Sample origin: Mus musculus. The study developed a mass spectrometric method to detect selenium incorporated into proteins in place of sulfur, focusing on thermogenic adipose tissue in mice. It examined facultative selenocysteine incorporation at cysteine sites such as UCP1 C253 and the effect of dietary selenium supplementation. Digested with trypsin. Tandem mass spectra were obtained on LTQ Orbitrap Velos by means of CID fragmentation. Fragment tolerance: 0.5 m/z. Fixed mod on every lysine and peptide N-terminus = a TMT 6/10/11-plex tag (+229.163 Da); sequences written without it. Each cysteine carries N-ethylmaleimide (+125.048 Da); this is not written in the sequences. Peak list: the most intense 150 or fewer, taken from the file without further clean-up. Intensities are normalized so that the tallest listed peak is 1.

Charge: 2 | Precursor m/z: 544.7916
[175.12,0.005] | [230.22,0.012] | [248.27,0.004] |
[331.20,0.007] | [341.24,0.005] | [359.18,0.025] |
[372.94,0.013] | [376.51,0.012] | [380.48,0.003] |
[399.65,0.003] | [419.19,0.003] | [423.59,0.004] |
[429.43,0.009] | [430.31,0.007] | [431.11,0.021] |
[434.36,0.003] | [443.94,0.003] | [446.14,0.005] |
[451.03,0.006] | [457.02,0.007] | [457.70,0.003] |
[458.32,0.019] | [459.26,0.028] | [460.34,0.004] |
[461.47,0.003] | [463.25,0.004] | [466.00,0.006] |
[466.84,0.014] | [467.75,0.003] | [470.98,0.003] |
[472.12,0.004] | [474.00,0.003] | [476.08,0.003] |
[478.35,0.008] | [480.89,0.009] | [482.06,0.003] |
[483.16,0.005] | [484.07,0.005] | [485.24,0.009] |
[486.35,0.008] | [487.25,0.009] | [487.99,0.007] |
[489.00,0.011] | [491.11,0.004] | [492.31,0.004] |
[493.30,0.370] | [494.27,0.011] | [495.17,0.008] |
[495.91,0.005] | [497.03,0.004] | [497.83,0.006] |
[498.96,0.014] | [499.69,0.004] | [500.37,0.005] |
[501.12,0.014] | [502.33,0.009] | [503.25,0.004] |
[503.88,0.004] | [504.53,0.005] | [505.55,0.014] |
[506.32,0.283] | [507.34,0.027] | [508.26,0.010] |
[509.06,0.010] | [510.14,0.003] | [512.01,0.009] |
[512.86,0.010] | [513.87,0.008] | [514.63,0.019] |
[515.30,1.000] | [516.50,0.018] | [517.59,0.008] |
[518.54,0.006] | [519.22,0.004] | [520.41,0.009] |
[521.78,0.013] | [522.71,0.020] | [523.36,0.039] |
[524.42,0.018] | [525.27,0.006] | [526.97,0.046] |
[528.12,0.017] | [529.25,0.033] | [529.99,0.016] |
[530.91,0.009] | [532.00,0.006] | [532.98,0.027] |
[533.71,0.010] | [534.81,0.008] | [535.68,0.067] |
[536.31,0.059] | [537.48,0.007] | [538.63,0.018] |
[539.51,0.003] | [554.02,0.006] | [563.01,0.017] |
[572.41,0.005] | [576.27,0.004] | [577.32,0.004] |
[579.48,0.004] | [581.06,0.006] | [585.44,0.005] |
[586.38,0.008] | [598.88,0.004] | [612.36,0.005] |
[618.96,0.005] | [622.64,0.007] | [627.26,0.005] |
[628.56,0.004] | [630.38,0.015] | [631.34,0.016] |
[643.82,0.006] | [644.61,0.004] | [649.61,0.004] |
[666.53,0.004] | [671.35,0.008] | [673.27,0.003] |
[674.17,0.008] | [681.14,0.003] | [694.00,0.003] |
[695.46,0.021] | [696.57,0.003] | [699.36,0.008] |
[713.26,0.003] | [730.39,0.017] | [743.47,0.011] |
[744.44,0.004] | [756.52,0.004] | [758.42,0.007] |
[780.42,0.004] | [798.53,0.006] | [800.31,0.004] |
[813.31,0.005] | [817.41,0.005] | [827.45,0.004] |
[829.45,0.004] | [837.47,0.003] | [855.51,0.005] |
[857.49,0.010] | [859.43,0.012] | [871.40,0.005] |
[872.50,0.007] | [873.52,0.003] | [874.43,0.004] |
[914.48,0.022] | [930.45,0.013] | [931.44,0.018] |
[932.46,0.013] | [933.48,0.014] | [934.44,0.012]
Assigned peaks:
  459.26 y4
  460.34 y4 13C
  529.25 b2
  535.68 precursor-H2O++
  914.48 b6
Top candidate: CATNIGR, probability 0.85
Modifications: only the fixed ones
Molecular formula: C42[13C]4H78N13[15N]O14S
Theoretical neutral mass: 1087.5647 Da
Mass error: +3.6 ppm
Explained intensity: 5%
Bond coverage: 3 of 6
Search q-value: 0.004
Organism: Mus musculus
Order not fixed by the main ion series: C1-A2, N4-G6